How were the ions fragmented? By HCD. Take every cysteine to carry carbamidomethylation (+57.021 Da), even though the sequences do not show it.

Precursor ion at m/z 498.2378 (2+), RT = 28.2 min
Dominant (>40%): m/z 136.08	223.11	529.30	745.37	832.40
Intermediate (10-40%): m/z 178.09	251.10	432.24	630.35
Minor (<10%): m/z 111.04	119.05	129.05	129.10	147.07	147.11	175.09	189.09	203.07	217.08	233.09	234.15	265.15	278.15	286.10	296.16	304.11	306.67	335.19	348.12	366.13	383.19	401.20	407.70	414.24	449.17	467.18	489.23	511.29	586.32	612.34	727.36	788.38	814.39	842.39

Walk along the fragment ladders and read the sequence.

Neutral precursor mass: 994.461 Da, from m/z 498.2378 at charge 2+.

Reading the y ions from the C-terminus, with water plus a proton (19.018) as the start:
y1 147.11: +128.09 = K
y2 234.15: +87.04 = S
y3 335.19: +101.04 = T
y4 432.24: +97.05 = P
y5 529.30: +97.06 = P
y6 630.35: +101.05 = T
y7 745.37: +115.02 = D
y8 832.40: +87.03 = S
Remainder from the last y ion to MH+: 163.07 = Y

b ions, from the N-terminus, starting at a proton (1.007):
b2 251.10: +250.09 = a gap, perhaps S + Y
b3 366.13: +115.03 = D
b4 467.18: +101.05 = T

The matched sequence, YSDTPPTSK, has a theoretical mass of 994.461 Da.

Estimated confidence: confident
Peak annotations: 147.11 y1, 234.15 y2, 335.19 y3, 432.24 y4, 529.30 y5, 265.15 y5 2+, 630.35 y6, 745.37 y7, 832.40 y8, 251.10 b2, 366.13 b3, 467.18 b4, 129.10 y1-H2O, 414.24 y4-H2O, 511.29 y5-H2O, 612.34 y6-H2O, 306.67 y6-H2O 2+, 727.36 y7-H2O, 814.39 y8-H2O, 407.70 y8-H2O 2+, 233.09 b2-H2O, 348.12 b3-H2O, 449.17 b4-H2O, 223.11 a2, 489.23 prec-H2O 2+, 189.09 int(TS), 203.07 int(SD), 217.08 int(DT), 278.15 int(TPP-H2O), 286.10 int(SDT-H2O), 296.16 int(TPP), 304.11 int(SDT), 383.19 int(PPTS), 136.08 Y immonium